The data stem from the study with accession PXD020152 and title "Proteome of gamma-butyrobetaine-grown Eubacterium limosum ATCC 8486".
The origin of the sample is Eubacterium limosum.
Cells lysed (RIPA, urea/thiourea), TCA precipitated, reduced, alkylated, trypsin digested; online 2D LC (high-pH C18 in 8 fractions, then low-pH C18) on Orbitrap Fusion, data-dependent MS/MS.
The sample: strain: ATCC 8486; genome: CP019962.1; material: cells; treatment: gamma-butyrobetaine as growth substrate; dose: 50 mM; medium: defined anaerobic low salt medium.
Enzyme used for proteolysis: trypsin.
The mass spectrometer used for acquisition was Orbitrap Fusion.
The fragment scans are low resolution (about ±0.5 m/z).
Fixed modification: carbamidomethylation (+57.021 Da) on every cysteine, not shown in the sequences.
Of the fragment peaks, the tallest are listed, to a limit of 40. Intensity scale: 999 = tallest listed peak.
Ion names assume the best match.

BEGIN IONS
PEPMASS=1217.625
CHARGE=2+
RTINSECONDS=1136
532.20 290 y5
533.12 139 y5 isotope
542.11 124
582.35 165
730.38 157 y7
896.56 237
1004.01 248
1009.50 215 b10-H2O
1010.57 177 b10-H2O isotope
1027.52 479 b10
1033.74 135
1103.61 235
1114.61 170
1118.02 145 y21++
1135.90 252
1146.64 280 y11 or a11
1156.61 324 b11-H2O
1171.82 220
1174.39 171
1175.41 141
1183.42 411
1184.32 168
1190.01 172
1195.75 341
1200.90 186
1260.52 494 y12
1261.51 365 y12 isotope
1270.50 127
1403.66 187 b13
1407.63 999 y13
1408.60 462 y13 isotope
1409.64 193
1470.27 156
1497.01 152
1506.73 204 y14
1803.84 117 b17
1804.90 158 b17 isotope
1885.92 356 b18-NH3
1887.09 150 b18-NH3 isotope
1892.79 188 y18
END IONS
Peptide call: LSEVLGTEVVFNDDGEVVGQVTK - 0.90
Calculated monoisotopic mass: 2433.2275 Da
Cleavages seen: 9 of 22
Source protein: Phosphoglycerate kinase (pgk, A0ABT5URA6)
Protein's organism: Eubacterium limosum
Order not shown by the fragments: L1-S2, E3-L5, G6-V9, N12-D13, D14-E16, G19-K23